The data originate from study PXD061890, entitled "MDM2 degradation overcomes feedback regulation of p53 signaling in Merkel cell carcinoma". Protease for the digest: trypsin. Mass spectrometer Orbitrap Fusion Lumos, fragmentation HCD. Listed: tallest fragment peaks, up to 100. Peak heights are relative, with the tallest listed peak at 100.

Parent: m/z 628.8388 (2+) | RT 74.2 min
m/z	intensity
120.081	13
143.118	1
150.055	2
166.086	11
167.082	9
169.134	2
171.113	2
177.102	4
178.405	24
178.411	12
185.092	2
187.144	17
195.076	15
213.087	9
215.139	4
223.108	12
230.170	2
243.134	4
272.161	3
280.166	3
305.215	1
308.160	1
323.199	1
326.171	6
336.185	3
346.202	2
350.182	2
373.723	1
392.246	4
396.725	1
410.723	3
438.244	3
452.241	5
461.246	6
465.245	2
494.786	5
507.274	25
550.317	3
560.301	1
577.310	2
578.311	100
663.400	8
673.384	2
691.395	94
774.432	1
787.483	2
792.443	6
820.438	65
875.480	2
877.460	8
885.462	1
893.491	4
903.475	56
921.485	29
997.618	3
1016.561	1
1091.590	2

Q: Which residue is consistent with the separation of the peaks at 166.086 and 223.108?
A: That is a gap of 57.022, so it matches glycine (G) (residue mass 57.021).

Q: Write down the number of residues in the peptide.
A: 9 amino acid residues.

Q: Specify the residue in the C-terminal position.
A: Phenylalanine, i.e. F.

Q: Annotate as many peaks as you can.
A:
* 166.086 = y(1)
* 223.108 = y(2)
* 392.246 = b(1)
* 507.274 = b(2)
* 578.311 = b(3)
* 691.395 = b(4)
* 820.438 = b(5)
* 921.485 = b(6)
* 1091.590 = b(8)
* 560.301 = b(3)-H2O
* 673.384 = b(4)-H2O
* 903.475 = b(6)-H2O
* 1016.561 = b(7)-H2O
* 550.317 = a(3)
* 663.400 = a(4)
* 792.443 = a(5)
* 893.491 = a(6)
* 143.118 = int(LG-CO)
* 171.113 = int(LG)
* 187.144 = int(TL-CO)
* 215.139 = int(TL)
* 243.134 = int(LE)
* 272.161 = int(TLG)
* 120.081 = immonium F
* 305.215 = cleaved tag

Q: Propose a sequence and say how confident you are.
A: [TMTpro]-SDALETLGF, firm

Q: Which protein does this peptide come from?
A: Heterogeneous nuclear ribonucleoprotein L (HNRNPL, P14866), residues 553 to 561.

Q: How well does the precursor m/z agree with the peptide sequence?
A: The theoretical m/z is 628.8383, which gives an error of +0.8 ppm.

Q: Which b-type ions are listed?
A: b1, b2, b3, b4, b5, b6 and b8.

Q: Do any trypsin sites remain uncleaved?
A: No, none.